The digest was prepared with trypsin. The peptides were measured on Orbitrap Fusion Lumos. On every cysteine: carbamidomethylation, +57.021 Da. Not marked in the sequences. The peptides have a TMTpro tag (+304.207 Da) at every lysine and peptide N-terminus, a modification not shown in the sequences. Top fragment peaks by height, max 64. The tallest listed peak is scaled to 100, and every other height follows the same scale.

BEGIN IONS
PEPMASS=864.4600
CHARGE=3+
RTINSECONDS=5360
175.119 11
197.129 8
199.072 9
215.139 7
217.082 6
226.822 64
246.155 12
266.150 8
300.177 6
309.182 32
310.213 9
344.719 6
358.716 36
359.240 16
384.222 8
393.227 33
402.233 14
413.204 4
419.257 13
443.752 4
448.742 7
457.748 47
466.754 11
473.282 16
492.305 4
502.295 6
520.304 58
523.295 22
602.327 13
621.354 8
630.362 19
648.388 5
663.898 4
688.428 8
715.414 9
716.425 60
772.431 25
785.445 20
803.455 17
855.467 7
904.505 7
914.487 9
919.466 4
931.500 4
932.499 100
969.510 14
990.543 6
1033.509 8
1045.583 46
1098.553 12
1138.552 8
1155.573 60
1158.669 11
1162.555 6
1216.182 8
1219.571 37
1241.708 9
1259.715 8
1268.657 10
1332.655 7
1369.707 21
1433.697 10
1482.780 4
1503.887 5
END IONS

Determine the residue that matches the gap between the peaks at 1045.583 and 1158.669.
The residue matching the gap of 113.086 is leucine or isoleucine (L/I), residue mass 113.084.

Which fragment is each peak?
mz,ion
175.119,y1
246.155,y2
359.240,y3
473.282,y4
602.327,y5
715.414,y6
772.431,y7
919.466,y8
1033.509,y9
1162.555,y10
1219.571,y11
1332.655,y12
1433.697,y13
419.257,b1
520.304,b2
716.425,b4
803.455,b5
932.499,b6
1045.583,b7
1158.669,b8
1259.715,b9
855.467,y8-CH4SO
969.510,y9-CH4SO
1098.553,y10-CH4SO
1155.573,y11-CH4SO
1268.657,y12-CH4SO
1369.707,y13-CH4SO
1482.780,y14-CH4SO
502.295,b2-H2O
785.445,b5-H2O
914.487,b6-H2O
1241.708,b9-H2O
492.305,a2
688.428,a4
904.505,a6
197.129,PV internal
199.072,SE-H2O internal
215.139,IT internal
217.082,SE internal
413.204,PVSE internal

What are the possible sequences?
NTPVSELITLGENM(ox)GLENLAR
Certainty: firm, 99%

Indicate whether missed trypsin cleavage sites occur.
No missed cleavages.

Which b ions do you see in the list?
b1, b2, b4, b5, b6, b7, b8 and b9.